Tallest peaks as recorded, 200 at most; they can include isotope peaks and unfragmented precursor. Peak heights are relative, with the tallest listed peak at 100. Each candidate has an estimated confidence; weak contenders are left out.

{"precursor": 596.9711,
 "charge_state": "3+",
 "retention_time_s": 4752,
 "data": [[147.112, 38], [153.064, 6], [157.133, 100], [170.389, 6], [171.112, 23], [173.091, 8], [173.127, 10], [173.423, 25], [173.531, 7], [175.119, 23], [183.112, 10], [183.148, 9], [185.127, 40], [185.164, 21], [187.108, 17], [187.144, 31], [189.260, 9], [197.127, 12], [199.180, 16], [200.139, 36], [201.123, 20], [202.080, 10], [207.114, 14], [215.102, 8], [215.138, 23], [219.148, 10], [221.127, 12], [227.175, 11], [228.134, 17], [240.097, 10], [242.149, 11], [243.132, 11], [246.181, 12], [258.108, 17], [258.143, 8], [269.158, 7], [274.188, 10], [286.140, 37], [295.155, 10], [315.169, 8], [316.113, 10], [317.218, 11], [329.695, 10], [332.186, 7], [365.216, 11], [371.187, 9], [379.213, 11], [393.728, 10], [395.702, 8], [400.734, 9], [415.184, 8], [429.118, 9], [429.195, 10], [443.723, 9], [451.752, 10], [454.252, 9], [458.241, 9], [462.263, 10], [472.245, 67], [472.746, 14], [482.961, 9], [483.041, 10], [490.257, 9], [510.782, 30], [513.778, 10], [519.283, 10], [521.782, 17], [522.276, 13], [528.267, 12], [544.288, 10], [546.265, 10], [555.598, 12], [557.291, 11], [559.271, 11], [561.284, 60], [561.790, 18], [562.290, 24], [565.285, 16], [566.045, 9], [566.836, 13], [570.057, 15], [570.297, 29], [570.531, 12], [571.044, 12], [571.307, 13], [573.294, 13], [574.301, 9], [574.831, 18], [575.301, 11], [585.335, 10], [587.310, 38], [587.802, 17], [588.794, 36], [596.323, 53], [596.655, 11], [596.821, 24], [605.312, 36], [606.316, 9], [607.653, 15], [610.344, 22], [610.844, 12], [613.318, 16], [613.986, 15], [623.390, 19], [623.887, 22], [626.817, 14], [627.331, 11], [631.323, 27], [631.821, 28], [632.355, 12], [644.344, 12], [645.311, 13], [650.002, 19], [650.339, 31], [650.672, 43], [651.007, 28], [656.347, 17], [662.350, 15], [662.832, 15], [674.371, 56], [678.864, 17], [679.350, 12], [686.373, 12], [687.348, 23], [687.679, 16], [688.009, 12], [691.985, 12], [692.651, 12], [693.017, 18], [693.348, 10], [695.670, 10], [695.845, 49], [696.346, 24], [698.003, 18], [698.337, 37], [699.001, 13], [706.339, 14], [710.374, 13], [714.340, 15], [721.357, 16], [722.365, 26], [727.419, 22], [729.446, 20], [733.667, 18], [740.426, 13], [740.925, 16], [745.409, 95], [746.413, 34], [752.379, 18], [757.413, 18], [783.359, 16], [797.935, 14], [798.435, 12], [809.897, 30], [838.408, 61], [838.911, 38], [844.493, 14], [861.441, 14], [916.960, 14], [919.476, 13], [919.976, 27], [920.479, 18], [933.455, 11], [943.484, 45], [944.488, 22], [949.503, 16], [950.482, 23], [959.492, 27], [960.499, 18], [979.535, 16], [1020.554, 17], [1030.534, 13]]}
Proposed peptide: LGDIEGISVDRDGESVK (fairly high)
Modified residues: none; Elemental formula: C74H125N21O30; Calculated monoisotopic mass: 1787.8901 Da; Error: +0.8 ppm; From protein: Sapep family Mn(2+)-dependent dipeptidase (WMQ36_08090, A0ABV1D3G1); Position in protein: 241-257; Precursor neutral mass: 1787.891 Da; Order taken from the database: G6-I7, S8-D10, R11-D12, G13-S15
Labelled peaks: 147.112 [y1] | 171.112 [b2] | 246.181 [y2] | 258.143 [a3] | 286.140 [b3] | 395.702 [y7^2+] | 519.283 [y5] | 528.267 [b5] | 546.265 [y10^2+] | 559.271 [y16^3+] | 626.817 [b12-H2O^2+] | 631.323 [y12^2+] | 631.821 [y12^2+ isotope] | 695.845 [y13^2+] | 696.346 [y13^2+ isotope] | 752.379 [y14^2+] | 809.897 [y15^2+] | 838.408 [y16^2+] | 838.911 [y16^2+ isotope]

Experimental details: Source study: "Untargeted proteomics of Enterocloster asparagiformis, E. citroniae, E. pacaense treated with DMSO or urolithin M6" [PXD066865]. Sample details: material: cell lysate; treatment: vehicle (DMSO); time: 4 h. Protein cleavage by trypsin. The experiment used Orbitrap Fusion as its mass spectrometer.